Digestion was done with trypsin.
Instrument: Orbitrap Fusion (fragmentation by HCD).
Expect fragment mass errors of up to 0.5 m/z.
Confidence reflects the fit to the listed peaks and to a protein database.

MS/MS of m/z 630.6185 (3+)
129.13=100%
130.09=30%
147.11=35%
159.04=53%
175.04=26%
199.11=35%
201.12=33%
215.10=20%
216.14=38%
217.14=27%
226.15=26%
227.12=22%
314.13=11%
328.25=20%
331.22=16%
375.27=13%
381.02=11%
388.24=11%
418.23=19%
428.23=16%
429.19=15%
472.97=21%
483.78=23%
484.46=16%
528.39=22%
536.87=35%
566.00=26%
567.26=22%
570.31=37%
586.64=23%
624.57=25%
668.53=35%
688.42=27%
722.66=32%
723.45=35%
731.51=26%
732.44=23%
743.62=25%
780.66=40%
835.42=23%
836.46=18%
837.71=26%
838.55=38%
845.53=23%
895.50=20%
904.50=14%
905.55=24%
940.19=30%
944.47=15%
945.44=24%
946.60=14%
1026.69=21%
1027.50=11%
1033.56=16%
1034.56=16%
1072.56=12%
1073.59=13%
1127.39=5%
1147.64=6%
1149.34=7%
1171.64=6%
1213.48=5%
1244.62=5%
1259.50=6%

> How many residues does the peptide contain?
Residue count: 15.

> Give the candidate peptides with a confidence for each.
TNDDWWQVRPDENSK
Estimated probability: 99%

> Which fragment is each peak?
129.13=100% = y(1)-18
130.09=30% = n/a
147.11=35% = y(1)
159.04=53% = imm W
175.04=26% = n/a
199.11=35% = b(2)-17
201.12=33% = n/a
215.10=20% = n/a
216.14=38% = b(2)
217.14=27% = n/a
226.15=26% = n/a
227.12=22% = n/a
314.13=11% = b(3)-17
328.25=20% = n/a
331.22=16% = b(3)
375.27=13% = n/a
381.02=11% = n/a
388.24=11% = n/a
418.23=19% = a(4)
428.23=16% = b(4)-18
429.19=15% = n/a
472.97=21% = y(8)^2
483.78=23% = n/a
484.46=16% = n/a
528.39=22% = n/a
536.87=35% = y(9)^2
566.00=26% = n/a
567.26=22% = n/a
570.31=37% = n/a
586.64=23% = n/a
624.57=25% = p-18^3
668.53=35% = n/a
688.42=27% = n/a
722.66=32% = y(11)^2
723.45=35% = n/a
731.51=26% = n/a
732.44=23% = n/a
743.62=25% = n/a
780.66=40% = y(12)^2
835.42=23% = n/a
836.46=18% = n/a
837.71=26% = y(13)^2
838.55=38% = n/a
845.53=23% = y(7)
895.50=20% = n/a
904.50=14% = n/a
905.55=24% = n/a
940.19=30% = n/a
944.47=15% = y(8)
945.44=24% = n/a
946.60=14% = n/a
1026.69=21% = n/a
1027.50=11% = n/a
1033.56=16% = n/a
1034.56=16% = n/a
1072.56=12% = y(9)
1073.59=13% = n/a
1127.39=5% = n/a
1147.64=6% = n/a
1149.34=7% = n/a
1171.64=6% = n/a
1213.48=5% = n/a
1244.62=5% = n/a
1259.50=6% = n/a

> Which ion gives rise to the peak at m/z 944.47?
The peak at m/z 944.47 is assigned to y(8), which represents the last 8 residues (VRPDENSK), charge 1+.

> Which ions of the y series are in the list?
y1, y7, y8, y9, y11, y12 and y13.

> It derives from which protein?
Rho GTPase-activating protein 12 (Arhgap12, Q8C0D4), residues 44 to 58.

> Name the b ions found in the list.
b2 and b3.